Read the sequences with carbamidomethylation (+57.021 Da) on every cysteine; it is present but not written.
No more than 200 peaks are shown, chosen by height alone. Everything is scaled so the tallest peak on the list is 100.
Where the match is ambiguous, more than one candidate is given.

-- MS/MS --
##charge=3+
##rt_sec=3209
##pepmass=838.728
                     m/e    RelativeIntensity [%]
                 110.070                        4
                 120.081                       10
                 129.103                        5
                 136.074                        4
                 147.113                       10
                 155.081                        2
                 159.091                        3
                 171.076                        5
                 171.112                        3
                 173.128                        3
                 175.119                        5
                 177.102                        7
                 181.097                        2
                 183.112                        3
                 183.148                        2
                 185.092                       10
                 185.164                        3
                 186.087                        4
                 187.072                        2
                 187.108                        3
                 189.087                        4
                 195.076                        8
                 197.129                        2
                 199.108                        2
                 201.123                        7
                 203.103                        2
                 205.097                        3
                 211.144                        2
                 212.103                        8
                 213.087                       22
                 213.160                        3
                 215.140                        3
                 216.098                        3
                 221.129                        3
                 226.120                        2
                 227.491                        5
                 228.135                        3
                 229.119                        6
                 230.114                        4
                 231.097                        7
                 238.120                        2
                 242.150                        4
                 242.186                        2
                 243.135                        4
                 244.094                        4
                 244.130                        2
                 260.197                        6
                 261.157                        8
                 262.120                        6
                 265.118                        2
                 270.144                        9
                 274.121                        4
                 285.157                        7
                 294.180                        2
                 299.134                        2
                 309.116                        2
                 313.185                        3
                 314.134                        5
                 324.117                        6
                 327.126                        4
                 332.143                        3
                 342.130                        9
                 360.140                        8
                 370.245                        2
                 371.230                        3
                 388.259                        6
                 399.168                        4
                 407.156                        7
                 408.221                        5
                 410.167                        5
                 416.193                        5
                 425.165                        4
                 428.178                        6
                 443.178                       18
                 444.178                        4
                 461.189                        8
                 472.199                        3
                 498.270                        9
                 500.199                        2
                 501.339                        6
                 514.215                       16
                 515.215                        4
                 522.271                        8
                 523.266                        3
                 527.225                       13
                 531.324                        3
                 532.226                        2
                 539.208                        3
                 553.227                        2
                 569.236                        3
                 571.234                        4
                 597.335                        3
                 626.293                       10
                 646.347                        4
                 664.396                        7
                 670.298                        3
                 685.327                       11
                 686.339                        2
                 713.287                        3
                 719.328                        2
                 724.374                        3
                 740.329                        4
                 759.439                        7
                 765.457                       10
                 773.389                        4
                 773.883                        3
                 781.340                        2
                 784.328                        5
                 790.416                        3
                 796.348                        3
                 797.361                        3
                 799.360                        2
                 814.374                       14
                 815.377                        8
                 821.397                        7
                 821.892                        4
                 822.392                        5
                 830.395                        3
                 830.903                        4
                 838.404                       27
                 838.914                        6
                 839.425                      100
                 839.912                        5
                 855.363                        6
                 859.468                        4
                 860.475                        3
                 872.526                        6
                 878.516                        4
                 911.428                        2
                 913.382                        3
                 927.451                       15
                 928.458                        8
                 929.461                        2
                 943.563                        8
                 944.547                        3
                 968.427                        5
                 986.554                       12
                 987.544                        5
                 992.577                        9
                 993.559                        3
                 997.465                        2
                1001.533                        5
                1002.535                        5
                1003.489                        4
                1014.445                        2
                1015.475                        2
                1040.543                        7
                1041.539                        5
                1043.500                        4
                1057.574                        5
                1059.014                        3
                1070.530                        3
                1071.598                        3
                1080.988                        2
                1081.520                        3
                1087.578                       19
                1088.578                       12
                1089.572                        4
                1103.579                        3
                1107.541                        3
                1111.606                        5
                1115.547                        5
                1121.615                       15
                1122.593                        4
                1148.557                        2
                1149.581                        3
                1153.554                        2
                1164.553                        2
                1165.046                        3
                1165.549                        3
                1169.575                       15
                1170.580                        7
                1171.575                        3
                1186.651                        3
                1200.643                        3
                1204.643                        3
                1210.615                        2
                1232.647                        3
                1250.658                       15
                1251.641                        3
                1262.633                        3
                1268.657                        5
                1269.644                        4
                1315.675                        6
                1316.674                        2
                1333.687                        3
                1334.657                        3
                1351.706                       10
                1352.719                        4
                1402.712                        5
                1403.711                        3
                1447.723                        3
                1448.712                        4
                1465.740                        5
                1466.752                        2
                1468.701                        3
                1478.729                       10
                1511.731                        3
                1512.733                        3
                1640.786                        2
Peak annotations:
| m/z | ion |
|---|---|
| 147.113 | y1 |
| 261.157 | y2 |
| 408.221 | y3 |
| 522.271 | y4 |
| 685.327 | y5 |
| 814.374 | y6 |
| 927.451 | y7 |
| 1040.543 | y8 |
| 1169.575 | y9 |
| 1268.657 | y10 |
| 1511.731 | y12 |
| 1640.786 | y13 |
| 231.097 | b2 |
| 360.140 | b3 |
| 461.189 | b4 |
| 532.226 | b5 |
| 129.103 | y1-18 |
| 244.130 | y2-17 |
| 796.348 | y6-18 |
| 1250.658 | y10-18 |
| 1251.641 | y10-17 |
| 911.428 | y15-17^2 |
| 213.087 | b2-18 |
| 342.130 | b3-18 |
| 443.178 | b4-18 |
| 514.215 | b5-18 |
| 203.103 | a2 |
| 332.143 | a3 |
| 216.098 | internal ASG |
| 407.156 | internal EYN |
| 571.234 | internal PTEDQ |
| 120.081 | imm. F |
| 136.074 | imm. Y |
| 444.178 | b4-18 isotope |
| 515.215 | b5-18 isotope |
| 815.377 | y6 isotope |
| 928.458 | y7 isotope |
| 929.461 | y7 2nd isotope |
| 1041.539 | y8 isotope |
| 1170.580 | y9 isotope |
| 1171.575 | y9 2nd isotope |
| 1512.733 | y12 isotope |
Candidates, best first:
#1 (+42.01)-STETASGPTEDQVEILEYNFNK [good, 90%]
PTMs: acetylation on the N-terminus; Intensity explained: 27%; Bond coverage: 16 of 21; Neutral mass: 2513.162 Da; Stretches of unproven order: S1-T2, S6-T9, D11-Q12

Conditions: The analysed material came from Bos taurus. The sample: strain: Holstein; material: rumen epithelium. Proteolysis: trypsin. Spectra were recorded on Q Exactive HF using HCD fragmentation.